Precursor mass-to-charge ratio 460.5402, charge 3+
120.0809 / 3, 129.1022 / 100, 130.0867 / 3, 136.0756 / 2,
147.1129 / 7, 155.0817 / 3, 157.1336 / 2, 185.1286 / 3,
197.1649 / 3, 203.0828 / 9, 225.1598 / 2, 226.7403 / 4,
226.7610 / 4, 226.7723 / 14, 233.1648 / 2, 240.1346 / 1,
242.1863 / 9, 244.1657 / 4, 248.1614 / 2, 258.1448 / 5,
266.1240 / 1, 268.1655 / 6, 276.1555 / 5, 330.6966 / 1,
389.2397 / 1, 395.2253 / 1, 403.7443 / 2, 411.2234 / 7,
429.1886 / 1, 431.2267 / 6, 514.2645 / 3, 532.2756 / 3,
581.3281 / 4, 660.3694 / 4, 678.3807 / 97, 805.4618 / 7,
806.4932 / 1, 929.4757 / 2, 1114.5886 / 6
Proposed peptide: GHAYIATM[Oxidation]C[Carbamidomethyl]DPK, 0.75
Annotation:
| m/z | ion |
|---|---|
| 147.11 | y1 |
| 244.17 | y2 |
| 266.12 | b3 |
| 429.19 | b4 |
| 129.10 | y1-H2O |
| 130.09 | y1-NH3 |
| 136.08 | immonium Y |

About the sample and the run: Experimental condition: material: venom (pooled per species); extract: in-solution tryptic digest (FASP); setting: wild-caught, Amazon rainforest. The digesting enzyme was trypsin. For these measurements the instrument was Orbitrap Exploris 480.